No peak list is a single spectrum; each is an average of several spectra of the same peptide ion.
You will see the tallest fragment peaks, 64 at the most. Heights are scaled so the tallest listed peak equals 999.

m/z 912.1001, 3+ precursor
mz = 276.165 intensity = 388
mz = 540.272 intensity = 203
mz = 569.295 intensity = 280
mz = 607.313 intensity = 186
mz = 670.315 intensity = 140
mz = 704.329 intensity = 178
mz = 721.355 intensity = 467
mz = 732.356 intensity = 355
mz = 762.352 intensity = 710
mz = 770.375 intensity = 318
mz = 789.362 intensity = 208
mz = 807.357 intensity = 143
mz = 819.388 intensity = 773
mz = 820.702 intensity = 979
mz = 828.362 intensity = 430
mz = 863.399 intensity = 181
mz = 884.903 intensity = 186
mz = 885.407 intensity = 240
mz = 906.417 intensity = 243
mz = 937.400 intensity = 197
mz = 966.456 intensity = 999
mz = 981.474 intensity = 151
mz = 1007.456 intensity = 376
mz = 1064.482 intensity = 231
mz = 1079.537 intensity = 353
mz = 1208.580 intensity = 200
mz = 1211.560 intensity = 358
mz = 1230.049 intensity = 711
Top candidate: FKPAYNPYTEPSMEIFSYHDGLK (near certain)
Chemical formula: C128H180N28O37S
Cleavages seen: 12 of 22
Interpreted peaks: 276.165: b(2) | 540.272: y(9)^2+ | 569.295: y(5) | 607.313: b(5) | 670.315: y(11)^2+ | 704.329: b(6)-NH3 | 721.355: b(6) | 732.356: y(6) | 762.352: y(13)^2+ | 819.388: y(7) | 828.362: b(14)^2+ | 884.903: b(15)^2+ | 885.407: b(15)^2+ M+1 | 906.417: prec-NH3^3+ | 966.456: y(8) | 981.474: b(8) | 1007.456: y(17)^2+ | 1064.482: y(18)^2+ | 1079.537: y(9) | 1208.580: y(10) | 1211.560: b(10) | 1230.049: y(21)^2+

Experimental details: organism=Zea mays. These are CID spectra.